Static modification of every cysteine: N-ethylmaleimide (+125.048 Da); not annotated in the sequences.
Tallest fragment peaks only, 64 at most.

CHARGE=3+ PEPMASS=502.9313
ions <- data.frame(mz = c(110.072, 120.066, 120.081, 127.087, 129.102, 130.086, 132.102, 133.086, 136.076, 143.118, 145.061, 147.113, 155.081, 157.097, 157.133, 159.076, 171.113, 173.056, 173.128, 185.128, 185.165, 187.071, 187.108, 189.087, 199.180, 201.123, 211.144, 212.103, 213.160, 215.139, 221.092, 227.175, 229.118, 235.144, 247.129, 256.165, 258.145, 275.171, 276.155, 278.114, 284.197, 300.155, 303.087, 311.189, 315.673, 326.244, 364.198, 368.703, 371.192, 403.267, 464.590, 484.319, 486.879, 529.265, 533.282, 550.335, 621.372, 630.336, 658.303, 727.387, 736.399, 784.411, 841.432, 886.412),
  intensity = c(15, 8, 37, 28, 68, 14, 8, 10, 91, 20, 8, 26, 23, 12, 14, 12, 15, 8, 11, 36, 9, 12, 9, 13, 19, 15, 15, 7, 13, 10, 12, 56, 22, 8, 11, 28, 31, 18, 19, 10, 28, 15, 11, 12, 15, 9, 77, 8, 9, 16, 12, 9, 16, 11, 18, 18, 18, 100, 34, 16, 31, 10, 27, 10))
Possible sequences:
  DGEKVEIDAFKGAK | 99%
Mods: none | Calculated mass: 1505.7726 Da | Error: -0.3 ppm | Explained intensity: 31% | Protein: Periplasmic protein (CELE_E04F6.9, Q19064) | Order not fixed by the main ion series: E3-V5, G12-A13
Fragment assignments: 147.113 [y1 +K]; 275.171 [y3 +GA]; 403.267 [y4 +K]; 550.335 [y5 +F]; 621.372 [y6 +A]; 311.189 [y6++]; 736.399 [y7 +D]; 368.703 [y7++]; 464.590 [y13+++]; 173.056 [b2 +DG]; 529.265 [b5 +EKV]; 658.303 [b6 +E]; 886.412 [b8 +ID]; 129.102 [y1-H2O]; 130.086 [y1-NH3]; 201.123 [y2-NH3]; 258.145 [y3-NH3]; 145.061 [a2]; 300.155 [int(IDA)]; 120.081 [imm(F)]

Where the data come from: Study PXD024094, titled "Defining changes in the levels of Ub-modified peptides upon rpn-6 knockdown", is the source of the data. Source organism: Caenorhabditis elegans. Recorded for this sample: material: whole worms; genotype: wild type; time: day 5 of adulthood; extract: diGly (K-ε-GG) peptide enrichment; treatment: vector RNAi (control). The proteins underwent trypsin digestion. Instrument and fragmentation method: Q Exactive HF, HCD.